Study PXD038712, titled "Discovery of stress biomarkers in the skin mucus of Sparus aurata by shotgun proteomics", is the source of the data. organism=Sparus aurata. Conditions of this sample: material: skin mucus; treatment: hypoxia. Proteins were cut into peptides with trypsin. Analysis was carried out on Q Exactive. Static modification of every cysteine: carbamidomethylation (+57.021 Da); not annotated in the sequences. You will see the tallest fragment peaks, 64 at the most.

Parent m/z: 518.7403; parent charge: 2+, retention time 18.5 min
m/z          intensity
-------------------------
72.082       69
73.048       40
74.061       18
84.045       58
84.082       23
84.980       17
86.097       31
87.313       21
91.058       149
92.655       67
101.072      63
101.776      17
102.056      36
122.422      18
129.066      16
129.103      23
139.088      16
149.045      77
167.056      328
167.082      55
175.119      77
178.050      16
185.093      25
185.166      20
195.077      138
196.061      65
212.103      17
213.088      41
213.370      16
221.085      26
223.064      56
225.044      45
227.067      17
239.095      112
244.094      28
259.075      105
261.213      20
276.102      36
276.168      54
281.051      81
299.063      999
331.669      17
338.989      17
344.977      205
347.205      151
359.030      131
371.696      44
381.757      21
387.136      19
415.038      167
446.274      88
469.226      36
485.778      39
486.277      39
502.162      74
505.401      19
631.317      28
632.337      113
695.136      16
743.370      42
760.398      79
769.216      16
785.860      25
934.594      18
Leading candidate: EM[Oxidation]QDAVATR
Reliability: confident
Modified residues: oxidation on M2; Formula: C40H69N13O17S; Theoretical neutral mass: 1035.4655 Da; Bond coverage: 6 of 8; Protein: Pro-cathepsin H (CTSH, A0A671XI91); Residues: 236-244; Protein's organism: Sparus aurata; Observed mass: 1035.466 Da; Order not shown by the fragments: E1-M2, D4-A5
Fragment assignments: 72.082 = immonium V | 74.061 = immonium T | 84.045 = immonium E-H2O | 101.072 = immonium Q | 102.056 = a1 | 175.119 = y1 | 213.088 = b2-CH4SO | 259.075 = b2-H2O | 276.168 = y2 | 347.205 = y3 | 371.696 = y7-H2O²⁺ | 387.136 = b3-H2O | 446.274 = y4 | 502.162 = b4-H2O | 632.337 = y6 | 743.370 = y7-NH3 | 760.398 = y7